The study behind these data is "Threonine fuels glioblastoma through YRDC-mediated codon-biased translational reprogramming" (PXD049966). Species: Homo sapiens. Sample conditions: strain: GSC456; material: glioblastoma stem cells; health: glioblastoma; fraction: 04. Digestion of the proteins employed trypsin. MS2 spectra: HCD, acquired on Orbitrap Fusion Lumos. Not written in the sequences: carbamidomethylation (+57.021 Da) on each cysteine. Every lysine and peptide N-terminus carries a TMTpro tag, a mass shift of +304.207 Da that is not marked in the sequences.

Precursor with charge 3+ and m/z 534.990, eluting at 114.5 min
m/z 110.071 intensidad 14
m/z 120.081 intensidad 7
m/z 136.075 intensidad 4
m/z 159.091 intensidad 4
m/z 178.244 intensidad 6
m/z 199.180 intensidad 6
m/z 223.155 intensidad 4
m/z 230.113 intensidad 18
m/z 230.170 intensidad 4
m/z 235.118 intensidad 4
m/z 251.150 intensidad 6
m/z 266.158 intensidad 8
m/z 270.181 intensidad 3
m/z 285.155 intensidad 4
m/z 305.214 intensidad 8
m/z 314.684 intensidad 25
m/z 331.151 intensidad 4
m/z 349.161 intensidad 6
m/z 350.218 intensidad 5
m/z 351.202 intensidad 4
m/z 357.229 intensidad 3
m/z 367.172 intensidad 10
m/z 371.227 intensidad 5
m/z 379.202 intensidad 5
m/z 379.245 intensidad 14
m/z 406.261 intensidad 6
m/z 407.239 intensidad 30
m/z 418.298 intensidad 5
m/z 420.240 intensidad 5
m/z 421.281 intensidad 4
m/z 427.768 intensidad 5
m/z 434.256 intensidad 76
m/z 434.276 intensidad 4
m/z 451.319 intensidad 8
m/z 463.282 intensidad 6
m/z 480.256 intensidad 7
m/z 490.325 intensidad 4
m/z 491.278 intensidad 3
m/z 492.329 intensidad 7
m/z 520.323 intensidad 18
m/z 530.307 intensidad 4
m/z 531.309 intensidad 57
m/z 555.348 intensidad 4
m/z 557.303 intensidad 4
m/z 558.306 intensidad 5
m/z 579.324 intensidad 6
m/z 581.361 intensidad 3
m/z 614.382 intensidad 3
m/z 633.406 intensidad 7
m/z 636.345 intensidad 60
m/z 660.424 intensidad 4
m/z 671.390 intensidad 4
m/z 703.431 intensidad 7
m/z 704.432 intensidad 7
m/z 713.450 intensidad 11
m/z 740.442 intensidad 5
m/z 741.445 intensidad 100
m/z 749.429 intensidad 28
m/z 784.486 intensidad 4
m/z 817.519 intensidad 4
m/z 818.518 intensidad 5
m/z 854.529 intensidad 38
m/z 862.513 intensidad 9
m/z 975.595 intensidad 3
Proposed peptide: EPPLLLGVLHPN
Confidence: confident, 99%
PTMs: only the fixed ones
Calculated monoisotopic mass: 1601.9466 Da
Bonds covered: 10 of 11
Protein's organism: Homo sapiens
Neutral mass: 1601.948 Da
Order taken from the database: P11-N12
Ion assignments: H immonium = 110.071 | internal LH-CO = 223.155 | y(2) = 230.113 | internal HP = 235.118 | internal LH = 251.150 | internal LGV = 270.181 | intact tag = 305.214 | y(3)-H2O = 349.161 | internal VLH = 350.218 | y(3) = 367.172 | a(1) = 406.261 | internal GVLH = 407.239 | internal PPLL = 421.281 | b(1) = 434.256 | y(4) = 480.256 | b(2) = 531.309 | y(5) = 579.324 | y(6) = 636.345 | a(4) = 713.450 | b(4) = 741.445 | y(7) = 749.429 | b(5) = 854.529 | y(8) = 862.513 | y(9) = 975.595